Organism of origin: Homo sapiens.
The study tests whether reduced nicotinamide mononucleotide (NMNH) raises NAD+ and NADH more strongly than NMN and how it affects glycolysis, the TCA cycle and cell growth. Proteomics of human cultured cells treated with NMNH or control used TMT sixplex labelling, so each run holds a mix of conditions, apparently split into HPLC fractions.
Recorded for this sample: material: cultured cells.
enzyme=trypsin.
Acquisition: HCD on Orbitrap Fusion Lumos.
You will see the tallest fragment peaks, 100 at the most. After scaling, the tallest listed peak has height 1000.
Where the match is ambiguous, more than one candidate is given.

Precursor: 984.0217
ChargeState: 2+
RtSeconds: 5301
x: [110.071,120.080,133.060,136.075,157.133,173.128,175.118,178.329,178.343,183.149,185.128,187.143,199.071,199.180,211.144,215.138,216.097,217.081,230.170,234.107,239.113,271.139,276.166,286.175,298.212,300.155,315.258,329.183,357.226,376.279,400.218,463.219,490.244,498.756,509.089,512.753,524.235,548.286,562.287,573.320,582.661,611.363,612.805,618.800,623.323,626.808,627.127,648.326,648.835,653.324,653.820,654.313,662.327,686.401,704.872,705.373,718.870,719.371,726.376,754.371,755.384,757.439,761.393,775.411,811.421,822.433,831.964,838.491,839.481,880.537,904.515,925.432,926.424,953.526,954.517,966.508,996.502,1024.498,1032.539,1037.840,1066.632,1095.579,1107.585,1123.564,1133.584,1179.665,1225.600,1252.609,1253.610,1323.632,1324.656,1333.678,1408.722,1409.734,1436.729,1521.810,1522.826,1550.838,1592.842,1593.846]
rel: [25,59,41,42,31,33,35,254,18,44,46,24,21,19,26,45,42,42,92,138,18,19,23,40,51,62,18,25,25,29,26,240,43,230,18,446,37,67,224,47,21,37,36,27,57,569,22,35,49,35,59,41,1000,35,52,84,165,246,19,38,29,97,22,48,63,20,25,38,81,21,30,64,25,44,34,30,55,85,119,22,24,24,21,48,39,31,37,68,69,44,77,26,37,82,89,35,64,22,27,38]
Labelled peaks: imm H (110.071), y1+ (133.060), internal-AL-CO (157.133), a2+ (173.128), internal-AL (185.128), internal-LT-CO (187.143), internal-LT (215.138), y2-H2O+ (216.097), y2-NH3+ (217.081), y2+ (234.107), internal-GNV (271.139), internal-ALT (286.175), internal-ALI (298.212), internal-VEA (300.155), y3-H2O+ (329.183), b3+ (357.226), y4-H2O+ (400.218), b9++ (512.753), b10++ (562.287), b5+ (623.323), b11++ (626.808), b12-H2O++ (653.324), b12-NH3++ (653.820), b12++ (662.327), b13++ (718.870), b13++ 13C (719.371), b6+ (754.371), b14++ (775.411), b8+ (925.432), a9+ (996.502), b9+ (1024.498), a10+ (1095.579), b10+ (1123.564), b11+ (1252.609), b11+ 13C (1253.610), b12+ (1323.632), b13+ (1436.729)
Call: SLREHMGNVVEALIALTN
Confidence in the match: almost certain
Modified residues: none; Elemental formula: C84H143N25O27S; Theoretical neutral mass: 1966.0306 Da; Error: -0.9 ppm; Source protein: Huntingtin-interacting protein K (HYPK, Q9NX55); Residues: 104-121; Protein's organism: Homo sapiens; Order taken from the database: S1-R3, E4-H5, G7-N8, A15-L16